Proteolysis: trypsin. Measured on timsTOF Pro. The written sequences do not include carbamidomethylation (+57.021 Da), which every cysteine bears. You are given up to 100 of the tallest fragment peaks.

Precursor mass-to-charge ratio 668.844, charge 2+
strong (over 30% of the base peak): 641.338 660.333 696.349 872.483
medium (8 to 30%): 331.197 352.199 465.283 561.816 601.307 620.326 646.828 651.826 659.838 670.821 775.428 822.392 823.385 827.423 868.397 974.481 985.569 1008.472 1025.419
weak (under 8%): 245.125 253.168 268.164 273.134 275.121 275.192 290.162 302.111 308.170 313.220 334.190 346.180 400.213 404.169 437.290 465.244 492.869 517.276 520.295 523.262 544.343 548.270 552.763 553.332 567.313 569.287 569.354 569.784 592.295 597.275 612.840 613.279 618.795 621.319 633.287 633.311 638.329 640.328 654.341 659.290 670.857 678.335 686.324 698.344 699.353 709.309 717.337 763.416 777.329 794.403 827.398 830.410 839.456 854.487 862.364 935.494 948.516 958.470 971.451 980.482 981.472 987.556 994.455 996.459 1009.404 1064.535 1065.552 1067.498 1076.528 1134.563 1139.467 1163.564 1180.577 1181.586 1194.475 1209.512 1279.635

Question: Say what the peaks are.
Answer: 696.35 y5, 868.40 y7, 996.46 y8, 1067.50 y9, 1180.58 y10, 641.34 b6, 827.42 b7, 974.48 b8, 245.13 y2-NH3, 678.34 y5-H2O, 1163.56 y10-NH3, 253.17 b2-NH3, 659.84 p-H2O(2+), 660.33 p-NH3(2+)

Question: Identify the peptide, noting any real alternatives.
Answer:
- RLAQGDWFTSR	almost certain

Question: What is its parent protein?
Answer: Protein HGH1 homolog (EDS130_LOCUS12961, A0A814E6G1, Adineta ricciae), residues 136 to 146; number of other genes with the same peptide: 16.

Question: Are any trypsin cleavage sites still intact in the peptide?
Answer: The count is 1, after R1.

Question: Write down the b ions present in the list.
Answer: b6, b7 and b8.